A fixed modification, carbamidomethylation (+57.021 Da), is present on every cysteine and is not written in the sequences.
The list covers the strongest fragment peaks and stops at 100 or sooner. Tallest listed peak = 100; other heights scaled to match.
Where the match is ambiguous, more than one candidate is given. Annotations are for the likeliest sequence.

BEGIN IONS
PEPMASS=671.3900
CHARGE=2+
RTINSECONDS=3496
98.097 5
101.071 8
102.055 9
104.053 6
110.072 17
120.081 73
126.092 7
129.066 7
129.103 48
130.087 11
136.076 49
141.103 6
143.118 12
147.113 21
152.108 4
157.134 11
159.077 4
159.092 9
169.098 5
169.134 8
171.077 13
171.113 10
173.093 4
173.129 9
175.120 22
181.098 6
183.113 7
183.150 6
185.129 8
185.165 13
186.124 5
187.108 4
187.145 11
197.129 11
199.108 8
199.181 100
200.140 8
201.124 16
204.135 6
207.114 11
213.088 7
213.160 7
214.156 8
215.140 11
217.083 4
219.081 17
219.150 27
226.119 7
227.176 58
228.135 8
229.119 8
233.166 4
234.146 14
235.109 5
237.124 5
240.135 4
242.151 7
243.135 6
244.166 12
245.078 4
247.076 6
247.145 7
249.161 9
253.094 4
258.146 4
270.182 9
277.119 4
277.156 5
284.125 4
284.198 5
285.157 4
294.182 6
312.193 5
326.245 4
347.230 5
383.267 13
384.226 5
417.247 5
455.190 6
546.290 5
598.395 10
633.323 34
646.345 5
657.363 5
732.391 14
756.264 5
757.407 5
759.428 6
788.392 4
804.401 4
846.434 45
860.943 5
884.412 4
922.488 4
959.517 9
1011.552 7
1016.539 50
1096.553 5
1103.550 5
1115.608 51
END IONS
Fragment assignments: 102.055 -> Imm-E | 175.120 -> y1 | 199.181 -> a2 | 227.176 -> b2 | 270.182 -> IVG internal | 285.157 -> GIN internal | 326.245 -> b3 | 383.267 -> b4 | 384.226 -> VGIN internal | 417.247 -> y3 | 546.290 -> y4 | 633.323 -> y5 | 732.391 -> y6 | 846.434 -> y7 | 959.517 -> y8 | 1016.539 -> y9 | 1115.608 -> y10
Suggested sequence: IIVGINVSELER (secure, 99%)
Formula: C59H104N16O19
Precursor error: -0.7 ppm
Explained intensity: 36%
Bonds covered: 9 of 11
Observed mass: 1340.765 Da

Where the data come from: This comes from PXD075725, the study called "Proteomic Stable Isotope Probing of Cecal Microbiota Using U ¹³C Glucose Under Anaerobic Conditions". Sample details: organism: mouse cecal microbiota; treatment: 100% U-13C glucose labelling; medium: deoxygenated M9 medium with 0.3 g/L sodium thioglycolate; setting: anaerobic incubation. Proteolytic enzyme: trypsin. For these measurements the instrument was Orbitrap Fusion Lumos and fragmentation was done by HCD.